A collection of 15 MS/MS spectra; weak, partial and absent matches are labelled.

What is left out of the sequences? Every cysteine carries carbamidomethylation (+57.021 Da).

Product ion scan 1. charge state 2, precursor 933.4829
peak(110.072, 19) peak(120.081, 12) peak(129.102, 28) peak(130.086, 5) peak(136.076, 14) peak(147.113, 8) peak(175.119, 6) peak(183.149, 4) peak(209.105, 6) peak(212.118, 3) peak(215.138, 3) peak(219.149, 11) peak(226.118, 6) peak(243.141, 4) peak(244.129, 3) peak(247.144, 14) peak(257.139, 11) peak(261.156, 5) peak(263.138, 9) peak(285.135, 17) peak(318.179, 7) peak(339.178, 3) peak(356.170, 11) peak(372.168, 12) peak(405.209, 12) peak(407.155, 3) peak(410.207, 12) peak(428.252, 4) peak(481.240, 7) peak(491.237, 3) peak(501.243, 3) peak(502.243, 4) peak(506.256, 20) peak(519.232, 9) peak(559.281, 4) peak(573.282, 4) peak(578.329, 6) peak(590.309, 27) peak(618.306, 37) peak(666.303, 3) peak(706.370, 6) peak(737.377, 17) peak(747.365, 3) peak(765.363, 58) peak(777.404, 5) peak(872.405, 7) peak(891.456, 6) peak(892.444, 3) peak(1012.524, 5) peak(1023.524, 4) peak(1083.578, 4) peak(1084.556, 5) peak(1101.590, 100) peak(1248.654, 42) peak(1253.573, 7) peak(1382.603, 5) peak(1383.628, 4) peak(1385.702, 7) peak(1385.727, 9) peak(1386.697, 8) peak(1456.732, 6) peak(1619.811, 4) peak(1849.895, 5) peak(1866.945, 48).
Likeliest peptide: FVYAHFPINASITSGNK
P(correct): 99%
Share of listed intensity explained: 77%; Bonds covered: 13 of 16
Peaks accounted for: {"147.11": "y1", "261.16": "y2", "318.18": "y3", "405.21": "y4", "506.26": "y5", "706.37": "y7", "777.40": "y8", "891.46": "y9", "1101.59": "y11", "1248.65": "y12", "1385.73": "y13", "1456.73": "y14", "1619.81": "y15", "247.14": "b2", "410.21": "b3", "481.24": "b4", "618.31": "b5", "765.36": "b6", "129.10": "y1-H2O", "130.09": "y1-NH3", "244.13": "y2-NH3", "1083.58": "y11-H2O", "1084.56": "y11-NH3", "747.37": "b6-H2O", "219.15": "a2", "590.31": "a5", "737.38": "a6", "215.14": "int IT", "257.14": "int HF-CO", "263.14": "int VY", "285.14": "int HF", "356.17": "int AHF", "372.17": "int YAH", "519.23": "int YAHF", "110.07": "imm. H", "120.08": "imm. F", "136.08": "imm. Y"}

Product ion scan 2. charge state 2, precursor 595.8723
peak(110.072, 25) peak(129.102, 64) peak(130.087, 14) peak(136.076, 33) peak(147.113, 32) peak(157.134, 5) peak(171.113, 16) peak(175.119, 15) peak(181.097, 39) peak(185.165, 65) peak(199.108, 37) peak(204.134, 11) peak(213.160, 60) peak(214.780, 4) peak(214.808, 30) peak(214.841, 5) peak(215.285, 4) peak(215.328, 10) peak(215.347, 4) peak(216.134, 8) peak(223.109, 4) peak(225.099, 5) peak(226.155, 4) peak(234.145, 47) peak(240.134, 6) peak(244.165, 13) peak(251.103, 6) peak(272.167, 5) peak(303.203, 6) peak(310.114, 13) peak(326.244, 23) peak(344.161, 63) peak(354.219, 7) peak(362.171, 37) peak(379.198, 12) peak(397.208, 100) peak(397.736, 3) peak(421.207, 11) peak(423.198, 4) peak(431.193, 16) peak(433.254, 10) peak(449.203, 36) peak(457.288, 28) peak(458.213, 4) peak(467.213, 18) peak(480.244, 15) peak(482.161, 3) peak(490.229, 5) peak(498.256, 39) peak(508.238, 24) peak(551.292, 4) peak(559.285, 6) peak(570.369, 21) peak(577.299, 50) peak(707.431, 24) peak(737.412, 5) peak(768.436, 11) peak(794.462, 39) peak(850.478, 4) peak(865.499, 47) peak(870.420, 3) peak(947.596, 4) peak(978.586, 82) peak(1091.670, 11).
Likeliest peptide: VILASHLGRPK
P(correct): 99%
Share of listed intensity explained: 42%; Bonds covered: 9 of 10; Taxon: Brachypodium distachyon
Peaks accounted for: {"147.11": "y1", "244.17": "y2", "457.29": "y4", "570.37": "y5", "707.43": "y6", "354.22": "y6++", "794.46": "y7", "397.74": "y7++", "865.50": "y8", "433.25": "y8++", "978.59": "y9", "1091.67": "y10", "213.16": "b2", "326.24": "b3", "129.10": "y1-H2O", "130.09": "y1-NH3", "226.16": "y2-H2O", "185.17": "a2", "110.07": "imm. H"}

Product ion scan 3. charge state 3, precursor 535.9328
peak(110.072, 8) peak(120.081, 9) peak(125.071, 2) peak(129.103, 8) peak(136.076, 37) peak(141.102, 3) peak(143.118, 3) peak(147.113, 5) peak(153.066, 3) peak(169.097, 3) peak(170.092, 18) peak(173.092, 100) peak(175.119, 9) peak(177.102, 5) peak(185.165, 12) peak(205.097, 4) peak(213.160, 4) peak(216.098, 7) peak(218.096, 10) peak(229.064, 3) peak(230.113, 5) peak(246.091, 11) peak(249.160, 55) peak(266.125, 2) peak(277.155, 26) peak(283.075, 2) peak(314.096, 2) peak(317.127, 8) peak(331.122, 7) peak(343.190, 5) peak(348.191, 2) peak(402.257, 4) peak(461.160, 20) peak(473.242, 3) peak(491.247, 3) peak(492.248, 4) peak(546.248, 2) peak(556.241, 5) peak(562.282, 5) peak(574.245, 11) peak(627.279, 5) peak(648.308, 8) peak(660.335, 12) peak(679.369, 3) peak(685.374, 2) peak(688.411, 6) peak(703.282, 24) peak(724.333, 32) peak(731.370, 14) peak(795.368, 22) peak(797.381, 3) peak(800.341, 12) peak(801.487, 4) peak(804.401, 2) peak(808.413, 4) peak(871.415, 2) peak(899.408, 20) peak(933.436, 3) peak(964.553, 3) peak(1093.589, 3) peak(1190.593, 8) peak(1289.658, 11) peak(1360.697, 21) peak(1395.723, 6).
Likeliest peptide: NMAVTQFEPADARR
P(correct): 90%
Share of listed intensity explained: 15%; Bonds covered: 6 of 13; Taxon: Brachypodium distachyon
Peaks accounted for: {"175.12": "y1", "402.26": "y3", "685.37": "y6", "343.19": "y6++", "1190.59": "y10", "1289.66": "y11", "1360.70": "y12", "246.09": "b2", "317.13": "b3", "229.06": "b2-NH3", "218.10": "a2", "120.08": "imm. F"}

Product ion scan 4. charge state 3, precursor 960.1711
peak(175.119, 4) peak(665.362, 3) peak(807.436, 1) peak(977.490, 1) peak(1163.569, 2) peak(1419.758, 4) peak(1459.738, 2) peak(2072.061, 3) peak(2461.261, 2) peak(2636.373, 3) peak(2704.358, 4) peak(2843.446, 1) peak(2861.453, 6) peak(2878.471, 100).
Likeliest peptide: LEGEREITLGFVDLLRDDFIEKDR
P(correct): 60%
Peaks accounted for: {"175.12": "y1", "807.44": "y6", "1419.76": "y11", "2636.37": "y22", "1459.74": "b13", "2072.06": "b18", "2461.26": "b21"}

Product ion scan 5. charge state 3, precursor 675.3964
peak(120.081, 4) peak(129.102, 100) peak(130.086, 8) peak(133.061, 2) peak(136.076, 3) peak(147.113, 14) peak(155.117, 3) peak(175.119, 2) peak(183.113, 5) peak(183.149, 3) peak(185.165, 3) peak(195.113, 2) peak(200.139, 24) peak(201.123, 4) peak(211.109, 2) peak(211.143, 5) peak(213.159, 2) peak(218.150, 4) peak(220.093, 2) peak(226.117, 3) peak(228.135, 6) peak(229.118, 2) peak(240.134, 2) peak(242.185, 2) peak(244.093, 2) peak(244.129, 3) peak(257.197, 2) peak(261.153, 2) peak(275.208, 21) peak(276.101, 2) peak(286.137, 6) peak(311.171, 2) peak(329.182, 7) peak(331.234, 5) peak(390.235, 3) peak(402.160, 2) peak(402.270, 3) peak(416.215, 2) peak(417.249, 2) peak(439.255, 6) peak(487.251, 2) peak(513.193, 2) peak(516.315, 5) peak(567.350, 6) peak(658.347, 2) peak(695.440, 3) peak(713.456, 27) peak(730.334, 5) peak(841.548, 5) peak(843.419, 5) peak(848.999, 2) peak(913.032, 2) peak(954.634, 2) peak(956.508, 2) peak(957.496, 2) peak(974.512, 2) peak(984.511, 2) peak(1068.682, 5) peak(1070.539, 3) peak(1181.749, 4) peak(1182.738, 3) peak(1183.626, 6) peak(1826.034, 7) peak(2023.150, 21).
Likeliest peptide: AKESAQDILNLKPLIDKK
P(correct): 99%
Share of listed intensity explained: 69%; Bonds covered: 13 of 17; Taxon: Brachypodium distachyon
Peaks accounted for: {"147.11": "y1", "275.21": "y2", "390.24": "y3", "713.46": "y6", "841.55": "y7", "954.63": "y8", "1068.68": "y9", "1181.75": "y10", "913.03": "y16++", "200.14": "b2", "329.18": "b3", "416.22": "b4", "487.25": "b5", "244.13": "b5++", "730.33": "b7", "843.42": "b8", "956.51": "b9", "1070.54": "b10", "1183.63": "b11", "129.10": "y1-H2O", "130.09": "y1-NH3", "257.20": "y2-H2O", "695.44": "y6-H2O", "183.11": "b2-NH3", "311.17": "b3-H2O", "402.16": "int SAQD", "439.26": "int PLID", "567.35": "int PLIDK"}

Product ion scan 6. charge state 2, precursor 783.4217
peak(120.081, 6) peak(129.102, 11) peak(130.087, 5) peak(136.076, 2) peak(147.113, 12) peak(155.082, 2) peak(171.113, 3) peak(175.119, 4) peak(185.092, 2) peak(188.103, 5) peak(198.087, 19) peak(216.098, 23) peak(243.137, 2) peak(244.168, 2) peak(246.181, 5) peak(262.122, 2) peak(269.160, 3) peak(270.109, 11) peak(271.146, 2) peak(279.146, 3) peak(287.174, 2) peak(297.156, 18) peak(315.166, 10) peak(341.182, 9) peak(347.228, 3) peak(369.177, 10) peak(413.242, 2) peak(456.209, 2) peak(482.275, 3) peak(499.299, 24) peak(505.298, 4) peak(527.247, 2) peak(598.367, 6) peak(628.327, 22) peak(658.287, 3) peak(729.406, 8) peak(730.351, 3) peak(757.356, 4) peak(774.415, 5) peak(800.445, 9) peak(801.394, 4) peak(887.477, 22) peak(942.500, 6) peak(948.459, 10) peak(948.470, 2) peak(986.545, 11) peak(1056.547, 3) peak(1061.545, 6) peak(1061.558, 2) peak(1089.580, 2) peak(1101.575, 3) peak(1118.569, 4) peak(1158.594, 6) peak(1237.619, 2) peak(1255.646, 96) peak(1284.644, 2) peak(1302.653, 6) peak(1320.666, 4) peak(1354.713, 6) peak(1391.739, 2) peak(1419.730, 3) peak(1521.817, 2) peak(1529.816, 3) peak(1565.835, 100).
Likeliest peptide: MREIAEAFLGTTVK
P(correct): 90%
Share of listed intensity explained: 33%; Bonds covered: 8 of 13; Taxon: Brachypodium distachyon
Peaks accounted for: {"147.11": "y1", "246.18": "y2", "347.23": "y3", "505.30": "y5", "730.35": "b6", "801.39": "b7", "948.46": "b8", "1061.55": "b9", "1118.57": "b10", "1320.67": "b12", "1419.73": "b13", "129.10": "y1-H2O", "130.09": "y1-NH3", "1302.65": "b12-H2O", "1391.74": "a13", "774.42": "precursor-H2O++", "1565.84": "precursor", "120.08": "imm. F"}

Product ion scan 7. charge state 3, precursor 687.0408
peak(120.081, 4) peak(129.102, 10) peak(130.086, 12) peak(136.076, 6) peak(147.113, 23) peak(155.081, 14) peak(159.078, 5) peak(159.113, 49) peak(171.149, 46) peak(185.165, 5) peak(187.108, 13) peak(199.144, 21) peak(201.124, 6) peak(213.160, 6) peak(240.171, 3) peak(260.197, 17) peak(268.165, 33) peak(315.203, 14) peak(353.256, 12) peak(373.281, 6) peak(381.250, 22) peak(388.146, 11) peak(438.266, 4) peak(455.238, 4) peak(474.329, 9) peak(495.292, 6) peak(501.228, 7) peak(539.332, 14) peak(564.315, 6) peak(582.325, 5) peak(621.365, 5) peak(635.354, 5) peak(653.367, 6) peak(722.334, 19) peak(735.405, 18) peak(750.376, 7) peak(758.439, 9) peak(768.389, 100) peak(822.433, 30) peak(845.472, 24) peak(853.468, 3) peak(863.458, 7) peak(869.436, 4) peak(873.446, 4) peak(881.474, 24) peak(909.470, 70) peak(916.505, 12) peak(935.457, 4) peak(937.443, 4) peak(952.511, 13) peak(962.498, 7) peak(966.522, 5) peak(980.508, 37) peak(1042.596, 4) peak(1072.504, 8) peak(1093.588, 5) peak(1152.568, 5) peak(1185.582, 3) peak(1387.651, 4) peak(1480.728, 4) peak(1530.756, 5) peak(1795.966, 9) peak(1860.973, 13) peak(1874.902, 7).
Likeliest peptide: VVPGLLGGSADLASSNM[+15.9949]TLLK
P(correct): 99%
Share of listed intensity explained: 51%; Bonds covered: 12 of 20; Taxon: Brachypodium distachyon
Peaks accounted for: {"147.11": "y1", "260.20": "y2", "373.28": "y3", "474.33": "y4", "621.37": "y5", "735.41": "y6", "822.43": "y7", "909.47": "y8", "455.24": "y8++", "980.51": "y9", "1093.59": "y10", "1480.73": "y15", "1860.97": "y19", "199.14": "b2", "966.52": "b11", "129.10": "y1-H2O", "130.09": "y1-NH3", "758.44": "y7-CH4SO", "845.47": "y8-CH4SO", "916.51": "y9-CH4SO", "962.50": "y9-H2O", "171.15": "a2", "268.17": "int PGL", "381.25": "int PGLL", "495.29": "int PGLLGG"}

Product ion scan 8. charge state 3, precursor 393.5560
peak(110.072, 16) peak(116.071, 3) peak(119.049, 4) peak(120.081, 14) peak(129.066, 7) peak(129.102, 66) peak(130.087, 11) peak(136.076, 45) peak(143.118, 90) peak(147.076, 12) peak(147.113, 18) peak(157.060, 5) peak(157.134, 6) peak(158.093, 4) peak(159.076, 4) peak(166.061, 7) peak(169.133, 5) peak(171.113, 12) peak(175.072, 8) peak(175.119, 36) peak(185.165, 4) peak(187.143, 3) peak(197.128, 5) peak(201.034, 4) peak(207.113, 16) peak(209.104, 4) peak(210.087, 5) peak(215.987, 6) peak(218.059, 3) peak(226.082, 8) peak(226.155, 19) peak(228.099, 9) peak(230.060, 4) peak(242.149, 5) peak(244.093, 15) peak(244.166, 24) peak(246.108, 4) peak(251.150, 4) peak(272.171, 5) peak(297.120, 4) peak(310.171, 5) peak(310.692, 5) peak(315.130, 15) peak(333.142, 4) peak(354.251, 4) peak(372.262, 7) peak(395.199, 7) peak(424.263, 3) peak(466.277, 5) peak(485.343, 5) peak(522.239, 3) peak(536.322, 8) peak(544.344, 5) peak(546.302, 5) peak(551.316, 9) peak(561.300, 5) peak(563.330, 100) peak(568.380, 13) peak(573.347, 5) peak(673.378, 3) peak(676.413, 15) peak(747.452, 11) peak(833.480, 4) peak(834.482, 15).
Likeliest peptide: GISSSALPYKR
P(correct): 99%
Share of listed intensity explained: 49%; Bonds covered: 7 of 10
Peaks accounted for: {"175.12": "y1", "466.28": "y3", "563.33": "y4", "676.41": "y5", "747.45": "y6", "834.48": "y7", "171.11": "b2", "158.09": "y1-NH3", "546.30": "y4-NH3", "143.12": "a2", "147.08": "int SS-CO", "157.06": "int SS-H2O", "159.08": "int SA", "175.07": "int SS", "228.10": "int SSA-H2O", "246.11": "int SSA", "333.14": "int SSSA", "136.08": "imm. Y"}

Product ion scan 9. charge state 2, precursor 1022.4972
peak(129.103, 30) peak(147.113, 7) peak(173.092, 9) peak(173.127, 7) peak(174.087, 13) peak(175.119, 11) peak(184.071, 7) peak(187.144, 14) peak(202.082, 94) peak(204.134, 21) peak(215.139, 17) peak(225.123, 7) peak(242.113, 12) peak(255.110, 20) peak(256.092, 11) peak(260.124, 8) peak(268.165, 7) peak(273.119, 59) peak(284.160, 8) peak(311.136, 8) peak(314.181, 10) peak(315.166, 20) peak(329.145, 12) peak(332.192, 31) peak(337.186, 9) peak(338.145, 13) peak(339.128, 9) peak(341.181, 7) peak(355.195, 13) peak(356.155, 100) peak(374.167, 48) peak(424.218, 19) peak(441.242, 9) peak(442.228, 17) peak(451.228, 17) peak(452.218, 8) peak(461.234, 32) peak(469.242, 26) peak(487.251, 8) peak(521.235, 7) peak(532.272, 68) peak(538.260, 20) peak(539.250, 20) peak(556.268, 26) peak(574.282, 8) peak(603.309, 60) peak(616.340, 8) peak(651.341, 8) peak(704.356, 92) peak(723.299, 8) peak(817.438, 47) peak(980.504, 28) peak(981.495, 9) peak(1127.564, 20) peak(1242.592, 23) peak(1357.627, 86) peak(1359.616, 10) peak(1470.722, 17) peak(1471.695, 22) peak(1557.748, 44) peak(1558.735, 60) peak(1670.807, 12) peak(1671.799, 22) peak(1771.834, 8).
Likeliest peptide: NSATLSIDDFYLTAAEQGK
P(correct): 99%
Share of listed intensity explained: 77%; Bonds covered: 17 of 18; Taxon: Brachypodium distachyon
Peaks accounted for: {"147.11": "y1", "204.13": "y2", "332.19": "y3", "461.23": "y4", "532.27": "y5", "603.31": "y6", "704.36": "y7", "817.44": "y8", "980.50": "y9", "1127.56": "y10", "1242.59": "y11", "1357.63": "y12", "1470.72": "y13", "1557.75": "y14", "202.08": "b2", "273.12": "b3", "374.17": "b4", "487.25": "b5", "574.28": "b6", "129.10": "y1-H2O", "314.18": "y3-H2O", "315.17": "y3-NH3", "184.07": "b2-H2O", "255.11": "b3-H2O", "256.09": "b3-NH3", "356.16": "b4-H2O", "469.24": "b5-H2O", "556.27": "b6-H2O", "174.09": "a2", "173.09": "int AT", "187.14": "int TL-CO", "215.14": "int TL", "242.11": "int SAT-H2O", "260.12": "int SAT", "311.14": "int FY", "329.15": "int AEQ", "539.25": "int DFYL"}

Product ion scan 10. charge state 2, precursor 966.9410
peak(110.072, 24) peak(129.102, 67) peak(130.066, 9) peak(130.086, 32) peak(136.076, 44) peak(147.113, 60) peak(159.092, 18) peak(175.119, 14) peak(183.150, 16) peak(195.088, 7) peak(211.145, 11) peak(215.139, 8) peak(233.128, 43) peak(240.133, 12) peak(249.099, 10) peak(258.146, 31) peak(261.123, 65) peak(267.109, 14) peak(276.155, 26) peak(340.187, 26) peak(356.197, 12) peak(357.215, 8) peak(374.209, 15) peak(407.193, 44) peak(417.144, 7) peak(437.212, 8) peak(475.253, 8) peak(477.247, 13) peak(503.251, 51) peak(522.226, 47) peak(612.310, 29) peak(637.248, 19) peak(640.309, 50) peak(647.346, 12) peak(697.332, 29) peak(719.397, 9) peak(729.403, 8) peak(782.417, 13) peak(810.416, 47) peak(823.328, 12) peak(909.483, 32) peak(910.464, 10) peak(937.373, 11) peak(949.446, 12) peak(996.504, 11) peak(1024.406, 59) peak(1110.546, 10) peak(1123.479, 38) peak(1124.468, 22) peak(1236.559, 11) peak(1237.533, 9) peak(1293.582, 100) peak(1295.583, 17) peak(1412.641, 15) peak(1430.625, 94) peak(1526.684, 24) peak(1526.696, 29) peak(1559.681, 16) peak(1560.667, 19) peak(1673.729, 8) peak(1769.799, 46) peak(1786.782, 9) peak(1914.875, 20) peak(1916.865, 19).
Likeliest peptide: YPIEHGIVSNWDDMEK
P(correct): 99%
Share of listed intensity explained: 85%; Bonds covered: 15 of 15
Peaks accounted for: {"147.11": "y1", "276.16": "y2", "407.19": "y3", "522.23": "y4", "637.25": "y5", "823.33": "y6", "937.37": "y7", "1024.41": "y8", "1123.48": "y9", "1236.56": "y10", "1293.58": "y11", "1430.63": "y12", "1559.68": "y13", "1769.80": "y15", "261.12": "b2", "374.21": "b3", "503.25": "b4", "640.31": "b5", "697.33": "b6", "810.42": "b7", "909.48": "b8", "996.50": "b9", "1110.55": "b10", "1526.70": "b13", "1786.78": "b15", "129.10": "y1-H2O", "130.09": "y1-NH3", "258.15": "y2-H2O", "1412.64": "y12-H2O", "356.20": "b3-H2O", "233.13": "a2", "475.25": "a4", "612.31": "a5", "782.42": "a7", "183.15": "int PI-CO", "195.09": "int HG", "211.15": "int PI", "249.10": "int EH-H2O", "267.11": "int EH", "340.19": "int PIE", "357.22": "int GIVS", "437.21": "int IEHG", "477.25": "int PIEH", "110.07": "imm. H", "136.08": "imm. Y", "159.09": "imm. W"}

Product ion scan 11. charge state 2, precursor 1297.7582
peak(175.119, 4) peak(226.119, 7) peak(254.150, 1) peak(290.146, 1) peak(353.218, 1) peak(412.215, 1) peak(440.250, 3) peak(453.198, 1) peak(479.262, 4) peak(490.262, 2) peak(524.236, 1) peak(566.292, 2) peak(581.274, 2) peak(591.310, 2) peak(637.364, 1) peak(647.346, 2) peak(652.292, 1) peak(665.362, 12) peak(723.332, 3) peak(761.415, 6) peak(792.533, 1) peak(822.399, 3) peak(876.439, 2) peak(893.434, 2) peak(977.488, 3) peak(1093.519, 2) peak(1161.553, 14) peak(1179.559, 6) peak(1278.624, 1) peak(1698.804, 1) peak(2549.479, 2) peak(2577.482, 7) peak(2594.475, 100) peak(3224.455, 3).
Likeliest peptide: KLNLPILPTTTIGSFPQTVELRR
P(correct): 60%
Peaks accounted for: {"175.12": "y1", "792.53": "b7"}

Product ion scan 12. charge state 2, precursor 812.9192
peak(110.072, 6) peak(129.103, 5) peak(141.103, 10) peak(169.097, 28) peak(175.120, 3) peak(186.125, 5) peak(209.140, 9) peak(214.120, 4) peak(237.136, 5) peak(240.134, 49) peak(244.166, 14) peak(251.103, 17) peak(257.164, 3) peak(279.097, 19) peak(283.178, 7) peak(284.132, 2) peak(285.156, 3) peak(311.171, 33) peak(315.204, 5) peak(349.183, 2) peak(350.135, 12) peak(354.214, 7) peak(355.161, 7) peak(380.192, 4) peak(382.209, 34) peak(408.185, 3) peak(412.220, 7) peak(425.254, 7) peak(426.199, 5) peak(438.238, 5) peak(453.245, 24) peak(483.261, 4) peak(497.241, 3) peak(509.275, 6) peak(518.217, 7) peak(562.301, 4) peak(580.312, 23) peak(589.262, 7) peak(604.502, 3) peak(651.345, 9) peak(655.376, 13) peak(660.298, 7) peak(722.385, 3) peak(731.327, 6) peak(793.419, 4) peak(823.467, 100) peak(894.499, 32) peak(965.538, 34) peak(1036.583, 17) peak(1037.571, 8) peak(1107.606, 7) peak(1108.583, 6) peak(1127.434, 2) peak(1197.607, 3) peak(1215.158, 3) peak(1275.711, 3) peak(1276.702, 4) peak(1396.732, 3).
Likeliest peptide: DYAPAAAAAPAPTAAAPK
P(correct): 99%
Share of listed intensity explained: 77%; Bonds covered: 10 of 17; Taxon: Brachypodium distachyon
Peaks accounted for: {"244.17": "y2", "315.20": "y3", "655.38": "y7", "823.47": "y9", "894.50": "y10", "965.54": "y11", "1036.58": "y12", "1107.61": "y13", "1275.71": "y15", "279.10": "b2", "350.14": "b3", "518.22": "b5", "589.26": "b6", "660.30": "b7", "731.33": "b8", "129.10": "y1-H2O", "251.10": "a2", "141.10": "int AP-CO", "169.10": "int AP", "214.12": "int AAA", "240.13": "int APA", "285.16": "int AAAA", "311.17": "int APAA", "382.21": "int PAAAA", "412.22": "int PTAAA", "438.24": "int PAPTA", "453.25": "int PAAAAA", "509.28": "int PAPTAA"}

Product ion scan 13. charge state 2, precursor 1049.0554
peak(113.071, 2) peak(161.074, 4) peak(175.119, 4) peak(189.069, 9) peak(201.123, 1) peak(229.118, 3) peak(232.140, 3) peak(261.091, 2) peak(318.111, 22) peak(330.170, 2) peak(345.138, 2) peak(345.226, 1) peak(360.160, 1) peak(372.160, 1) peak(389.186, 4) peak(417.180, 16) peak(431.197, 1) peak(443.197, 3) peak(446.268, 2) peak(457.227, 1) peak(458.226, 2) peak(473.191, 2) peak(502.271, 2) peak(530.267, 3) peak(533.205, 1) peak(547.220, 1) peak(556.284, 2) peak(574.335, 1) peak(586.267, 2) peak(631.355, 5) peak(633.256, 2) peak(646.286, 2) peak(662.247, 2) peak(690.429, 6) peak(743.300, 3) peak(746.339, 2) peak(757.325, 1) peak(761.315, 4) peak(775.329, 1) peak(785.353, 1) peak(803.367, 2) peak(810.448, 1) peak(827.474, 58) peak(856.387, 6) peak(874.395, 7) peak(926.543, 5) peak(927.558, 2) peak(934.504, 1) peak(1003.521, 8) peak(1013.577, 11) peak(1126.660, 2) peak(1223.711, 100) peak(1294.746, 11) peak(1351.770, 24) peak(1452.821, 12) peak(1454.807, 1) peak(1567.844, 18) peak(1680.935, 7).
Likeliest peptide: GMEVIDTGAPLSVPVGGATLGR
P(correct): 99%
Share of listed intensity explained: 87%; Bonds covered: 18 of 21
Peaks accounted for: {"175.12": "y1", "232.14": "y2", "345.23": "y3", "446.27": "y4", "574.34": "y6", "631.36": "y7", "827.47": "y9", "926.54": "y10", "1013.58": "y11", "1126.66": "y12", "1223.71": "y13", "1294.75": "y14", "1351.77": "y15", "1452.82": "y16", "1567.84": "y17", "1680.94": "y18", "189.07": "b2", "318.11": "b3", "417.18": "b4", "530.27": "b5", "746.34": "b7", "803.37": "b8", "874.40": "b9", "810.45": "y9-NH3", "785.35": "b8-H2O", "856.39": "b9-H2O", "161.07": "a2", "389.19": "a4", "502.27": "a5", "201.12": "int LS", "229.12": "int EV", "261.09": "int ME", "345.14": "int DTGA", "360.16": "int MEV", "457.23": "int EVID"}

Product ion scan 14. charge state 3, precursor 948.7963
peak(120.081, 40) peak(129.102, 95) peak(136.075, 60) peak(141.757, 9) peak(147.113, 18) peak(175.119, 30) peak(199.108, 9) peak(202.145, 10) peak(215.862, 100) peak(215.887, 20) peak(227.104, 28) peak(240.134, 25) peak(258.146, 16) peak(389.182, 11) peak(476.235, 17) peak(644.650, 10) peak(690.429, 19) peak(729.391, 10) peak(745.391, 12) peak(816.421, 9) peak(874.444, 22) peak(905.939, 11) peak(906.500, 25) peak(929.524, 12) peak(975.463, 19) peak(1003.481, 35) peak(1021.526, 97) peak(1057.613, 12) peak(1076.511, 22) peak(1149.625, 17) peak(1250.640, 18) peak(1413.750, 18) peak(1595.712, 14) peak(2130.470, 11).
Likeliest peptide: DYRLTYYTPEYETKDTDILAAFR
P(correct): 90%
Share of listed intensity explained: 37%; Bonds covered: 7 of 22
Peaks accounted for: {"175.12": "y1", "690.43": "y6", "906.50": "y8", "1021.53": "y9", "1149.63": "y10", "975.46": "b7", "1076.51": "b8", "120.08": "imm. F", "136.08": "imm. Y"}

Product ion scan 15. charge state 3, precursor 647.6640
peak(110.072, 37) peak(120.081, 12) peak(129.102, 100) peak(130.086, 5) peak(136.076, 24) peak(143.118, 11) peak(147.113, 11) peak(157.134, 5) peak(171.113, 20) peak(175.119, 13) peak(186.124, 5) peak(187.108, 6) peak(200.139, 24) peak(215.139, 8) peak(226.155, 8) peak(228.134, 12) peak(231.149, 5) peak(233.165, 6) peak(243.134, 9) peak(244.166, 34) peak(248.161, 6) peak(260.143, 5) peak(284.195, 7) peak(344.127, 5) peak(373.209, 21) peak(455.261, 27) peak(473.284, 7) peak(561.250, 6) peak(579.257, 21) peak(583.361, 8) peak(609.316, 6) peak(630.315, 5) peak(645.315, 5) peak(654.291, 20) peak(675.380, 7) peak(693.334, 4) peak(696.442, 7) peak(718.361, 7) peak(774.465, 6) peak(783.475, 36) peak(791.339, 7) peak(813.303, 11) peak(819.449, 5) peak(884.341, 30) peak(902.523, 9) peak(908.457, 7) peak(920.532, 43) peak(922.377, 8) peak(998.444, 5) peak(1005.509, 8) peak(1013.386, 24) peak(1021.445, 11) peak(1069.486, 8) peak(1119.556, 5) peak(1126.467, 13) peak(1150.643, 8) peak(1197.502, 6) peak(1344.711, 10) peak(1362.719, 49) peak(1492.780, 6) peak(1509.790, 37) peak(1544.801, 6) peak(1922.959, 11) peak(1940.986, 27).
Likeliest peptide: DGMKFPDMVHSLKPNPK
P(correct): 99%
Share of listed intensity explained: 57%; Bonds covered: 13 of 16; Taxon: Brachypodium distachyon
Peaks accounted for: {"147.11": "y1", "244.17": "y2", "455.26": "y4", "228.13": "y4++", "583.36": "y5", "696.44": "y6", "783.48": "y7", "920.53": "y8", "1150.64": "y10", "1362.72": "y12", "1509.79": "y13", "819.45": "y14++", "609.32": "y16+++", "579.26": "b5", "791.34": "b7", "922.38": "b8", "1021.45": "b9", "129.10": "y1-H2O", "130.09": "y1-NH3", "226.16": "y2-H2O", "902.52": "y8-H2O", "1344.71": "y12-H2O", "561.25": "b5-H2O", "260.14": "int MK", "344.13": "int PDM", "110.07": "imm. H", "120.08": "imm. F"}

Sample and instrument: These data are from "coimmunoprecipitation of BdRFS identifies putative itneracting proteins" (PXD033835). The analysed material came from Brachypodium distachyon. Digestion: trypsin. The peptides were measured on Q Exactive HF. These are deconvoluted peaks, so an ion of higher charge, the precursor included, can appear at its 1+ m/z.